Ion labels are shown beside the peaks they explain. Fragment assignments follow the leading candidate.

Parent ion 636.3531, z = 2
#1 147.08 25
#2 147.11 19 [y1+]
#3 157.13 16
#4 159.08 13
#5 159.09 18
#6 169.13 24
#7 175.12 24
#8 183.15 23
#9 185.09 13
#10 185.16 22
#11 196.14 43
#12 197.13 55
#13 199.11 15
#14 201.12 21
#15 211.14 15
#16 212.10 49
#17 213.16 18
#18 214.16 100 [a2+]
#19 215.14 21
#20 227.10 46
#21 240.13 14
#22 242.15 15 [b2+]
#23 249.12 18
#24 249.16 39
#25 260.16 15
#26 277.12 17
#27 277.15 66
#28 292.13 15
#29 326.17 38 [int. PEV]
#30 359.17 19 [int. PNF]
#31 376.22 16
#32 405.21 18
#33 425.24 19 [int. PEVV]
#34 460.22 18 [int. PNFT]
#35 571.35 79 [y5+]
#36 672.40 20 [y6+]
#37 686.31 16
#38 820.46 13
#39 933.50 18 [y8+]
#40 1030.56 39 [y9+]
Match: QIPNFTPEVVK (99%)
Modifications: none
Formula: C59H94N14O17
Calculated mass: 1270.6921 Da
Precursor mass error: -0.4 ppm
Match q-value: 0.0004
Protein match: RNA helicase (MMYC01_200512, A0A175WJM2)
Position in protein: 2018-2028
Precursor neutral mass: 1270.692 Da
Stretches of unproven order: Q1-I2, N4-F5, P7-V10

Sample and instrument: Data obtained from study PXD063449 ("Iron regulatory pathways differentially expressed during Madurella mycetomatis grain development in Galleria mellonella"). Species: Madurella mycetomatis. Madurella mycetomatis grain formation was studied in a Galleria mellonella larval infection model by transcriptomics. Conditions of this sample: strain: MM55; material: mycelia; treatment: iron limitation; time: 7 days; medium: iron-deplete yeast nitrogen base with glucose and glutamine, pH 6.5; extract: SDS lysate, FASP tryptic digest. For digestion, trypsin was used. Precursors were fragmented using HCD; instrument: Q Exactive.